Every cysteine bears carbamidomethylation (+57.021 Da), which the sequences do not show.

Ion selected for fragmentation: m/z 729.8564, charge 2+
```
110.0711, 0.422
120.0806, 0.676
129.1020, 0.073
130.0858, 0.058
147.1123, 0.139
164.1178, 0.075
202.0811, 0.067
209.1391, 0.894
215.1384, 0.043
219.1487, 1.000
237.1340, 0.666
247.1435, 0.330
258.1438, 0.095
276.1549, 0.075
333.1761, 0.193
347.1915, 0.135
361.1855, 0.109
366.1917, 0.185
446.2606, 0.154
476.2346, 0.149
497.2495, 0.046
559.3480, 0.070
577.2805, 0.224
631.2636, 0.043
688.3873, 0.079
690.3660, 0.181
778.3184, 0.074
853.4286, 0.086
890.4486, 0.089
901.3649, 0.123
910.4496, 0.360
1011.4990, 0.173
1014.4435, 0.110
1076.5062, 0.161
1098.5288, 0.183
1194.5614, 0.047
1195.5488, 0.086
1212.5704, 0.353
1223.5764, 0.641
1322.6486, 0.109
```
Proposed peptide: FVNSTGYLTEAEK
Probability: 99%
Calculated mass: 1457.7038 Da
Precursor mass error: -3.8 ppm
Cleavages seen: 11 of 12
Precursor neutral mass: 1457.698 Da
Order not shown by the fragments: F1-V2
Peaks accounted for: y(1) 147.1123 | y(2) 276.1549 | y(3) 347.1915 | y(4) 476.2346 | y(5) 577.2805 | y(6) 690.3660 | y(7) 853.4286 | y(8) 910.4496 | y(9) 1011.4990 | y(10) 1098.5288 | y(11) 1212.5704 | b(2) 247.1435 | b(3) 361.1855 | y(1)-H2O 129.1020 | y(1)-NH3 130.0858 | y(2)-H2O 258.1438 | y(9)-H2O^2 497.2495 | y(11)-H2O 1194.5614 | y(11)-NH3 1195.5488 | a(2) 219.1487 | internal NS 202.0811 | internal LT 215.1384 | imm F 120.0806

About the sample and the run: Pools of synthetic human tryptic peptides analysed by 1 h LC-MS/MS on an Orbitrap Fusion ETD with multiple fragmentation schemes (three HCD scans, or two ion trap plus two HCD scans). Conditions of this sample: run type: standard. Precursors were fragmented using HCD. No biological sample was used; the peptides were synthesised.